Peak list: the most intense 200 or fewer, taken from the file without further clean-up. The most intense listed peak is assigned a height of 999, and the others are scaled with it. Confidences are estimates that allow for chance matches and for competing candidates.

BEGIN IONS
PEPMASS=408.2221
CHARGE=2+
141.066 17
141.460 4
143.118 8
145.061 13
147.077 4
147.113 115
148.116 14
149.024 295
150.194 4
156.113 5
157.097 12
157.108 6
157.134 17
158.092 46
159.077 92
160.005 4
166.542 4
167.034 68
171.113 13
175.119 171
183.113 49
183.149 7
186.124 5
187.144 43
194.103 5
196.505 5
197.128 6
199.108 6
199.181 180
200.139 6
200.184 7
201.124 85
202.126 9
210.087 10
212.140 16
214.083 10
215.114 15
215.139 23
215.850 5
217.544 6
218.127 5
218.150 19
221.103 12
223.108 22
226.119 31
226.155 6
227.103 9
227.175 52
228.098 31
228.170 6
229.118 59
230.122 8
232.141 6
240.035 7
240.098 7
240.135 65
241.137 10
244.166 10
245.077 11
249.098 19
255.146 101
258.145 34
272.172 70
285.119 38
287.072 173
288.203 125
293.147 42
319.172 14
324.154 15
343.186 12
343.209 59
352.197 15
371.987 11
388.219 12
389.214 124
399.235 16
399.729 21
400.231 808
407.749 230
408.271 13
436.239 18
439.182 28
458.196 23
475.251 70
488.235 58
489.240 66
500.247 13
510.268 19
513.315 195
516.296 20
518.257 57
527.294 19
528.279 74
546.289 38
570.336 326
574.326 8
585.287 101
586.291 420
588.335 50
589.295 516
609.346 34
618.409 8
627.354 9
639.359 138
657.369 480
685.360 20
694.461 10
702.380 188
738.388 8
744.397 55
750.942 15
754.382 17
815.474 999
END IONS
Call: ASSGLGAPR
Reliability: 0.99
Alternative assignments: n/a
Mods: none
Elemental formula: C33H58N12O12
Mass error: -0.1 ppm
Explained intensity: 35%
Bonds covered: 8 of 8
Fragment assignments: 141.066: b2-H2O | 157.108: y1-H2O | 158.092: y1-NH3 | 159.077: b2 | 175.119: y1 | 226.119: GAP internal | 228.098: b3-H2O | 240.135: SGL-H2O internal | 241.137: SGL-H2O internal isotope | 255.146: y2-NH3 | 258.145: SGL internal | 272.172: y2 | 285.119: b4-H2O | 343.209: y3 | 400.231: y4 | 513.315: y5 | 570.336: y6 | 639.359: y7-H2O | 657.369: y7 | 744.397: y8

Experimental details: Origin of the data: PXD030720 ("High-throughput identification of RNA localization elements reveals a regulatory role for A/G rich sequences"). The origin of the sample is Mus musculus. Protein digestion was performed with trypsin. Tandem mass spectra were obtained on Q Exactive HF. Fragments with a clear isotope pattern were recalculated as singly charged ions.